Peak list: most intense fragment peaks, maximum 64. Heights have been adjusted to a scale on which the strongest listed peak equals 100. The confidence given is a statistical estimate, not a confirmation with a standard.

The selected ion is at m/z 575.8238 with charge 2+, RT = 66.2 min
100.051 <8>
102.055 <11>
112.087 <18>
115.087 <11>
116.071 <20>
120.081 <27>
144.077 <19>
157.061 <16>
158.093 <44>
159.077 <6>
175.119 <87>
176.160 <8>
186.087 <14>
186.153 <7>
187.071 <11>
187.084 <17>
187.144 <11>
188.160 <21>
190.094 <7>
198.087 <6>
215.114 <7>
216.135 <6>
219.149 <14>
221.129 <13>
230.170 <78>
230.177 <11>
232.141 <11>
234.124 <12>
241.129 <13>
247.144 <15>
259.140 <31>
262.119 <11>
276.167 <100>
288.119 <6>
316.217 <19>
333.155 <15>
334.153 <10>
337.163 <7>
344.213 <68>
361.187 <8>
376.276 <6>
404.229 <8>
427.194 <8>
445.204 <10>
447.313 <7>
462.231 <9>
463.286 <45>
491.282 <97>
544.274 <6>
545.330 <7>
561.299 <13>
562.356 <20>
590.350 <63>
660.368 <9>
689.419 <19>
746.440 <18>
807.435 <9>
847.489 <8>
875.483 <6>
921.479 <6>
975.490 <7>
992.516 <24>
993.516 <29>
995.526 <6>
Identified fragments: 175.12 is y1; 276.17 is y2; 462.23 is y4; 561.30 is y5; 660.37 is y6; 807.44 is y7; 344.21 is b1; 491.28 is b2; 590.35 is b3; 689.42 is b4; 746.44 is b5; 875.48 is b6; 158.09 is y1-NH3; 259.14 is y2-NH3; 445.20 is y4-NH3; 544.27 is y5-NH3; 316.22 is a1; 463.29 is a2; 562.36 is a3; 847.49 is a6; 159.08 is internal-GE-CO; 187.07 is internal-GE; 219.15 is internal-FV-CO; 247.14 is internal-FV; 288.12 is internal-GET; 102.06 is imm E; 112.09 is imm R-NH3; 120.08 is imm F; 230.17 is cleaved tag
Candidate: [TMT6plex]-NFVVGETR [very high, 99%]
Molecular formula: C48[13C]4H84N13[15N]O15
Calculated mass: 1149.6345 Da
Mass error: -1.3 ppm
Bond coverage: 7 of 7
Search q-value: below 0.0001
Protein match: Uncharacterized protein CG4951 (CG4951, A1A708)
Organism: Drosophila melanogaster
Precursor neutral mass: 1149.633 Da

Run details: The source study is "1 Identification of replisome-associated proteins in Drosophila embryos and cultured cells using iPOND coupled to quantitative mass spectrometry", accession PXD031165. Source organism: Drosophila melanogaster. The protease used was trypsin. The technique used to fragment the peptides was HCD.